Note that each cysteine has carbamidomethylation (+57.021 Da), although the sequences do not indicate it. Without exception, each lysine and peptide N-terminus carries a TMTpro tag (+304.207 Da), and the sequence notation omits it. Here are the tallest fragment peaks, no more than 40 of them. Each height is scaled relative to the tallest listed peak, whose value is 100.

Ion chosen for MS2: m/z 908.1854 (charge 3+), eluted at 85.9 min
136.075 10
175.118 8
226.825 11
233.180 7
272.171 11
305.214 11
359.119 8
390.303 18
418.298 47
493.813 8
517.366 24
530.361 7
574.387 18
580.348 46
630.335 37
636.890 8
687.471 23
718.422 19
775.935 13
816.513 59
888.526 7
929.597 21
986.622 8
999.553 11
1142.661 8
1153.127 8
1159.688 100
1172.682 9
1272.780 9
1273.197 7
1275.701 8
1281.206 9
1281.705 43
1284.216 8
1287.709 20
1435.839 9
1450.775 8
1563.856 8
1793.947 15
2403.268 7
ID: IVGLEIGADDYIPKPFNPR (confidence 0.99)
Theoretical neutral mass: 2721.5351 Da; Mass error: -0.3 ppm; Explained intensity: 83%; Cleavages seen: 14 of 18; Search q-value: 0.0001
Marked peaks:
immonium Y: 136.075
y1: 175.118
y2: 272.171
cleaved tag: 305.214
int GADD: 359.119
a1: 390.303
b1: 418.298
b2: 517.366
int PK: 530.361
b3: 574.387
y7^2: 580.348
y5: 630.335
y8^2: 636.890
b4: 687.471
y9^2: 718.422
y10^2: 775.935
b5: 816.513
int PKPFN: 888.526
b6: 929.597
b7: 986.622
y7-NH3: 1142.661
y18^2: 1153.127
y7: 1159.688
b9: 1172.682
y8: 1272.780
b10: 1287.709
y9: 1435.839
b11: 1450.775
b12: 1563.856
y13: 1793.947

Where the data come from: The proteins were cleaved with trypsin. Instrument: Orbitrap Fusion Lumos.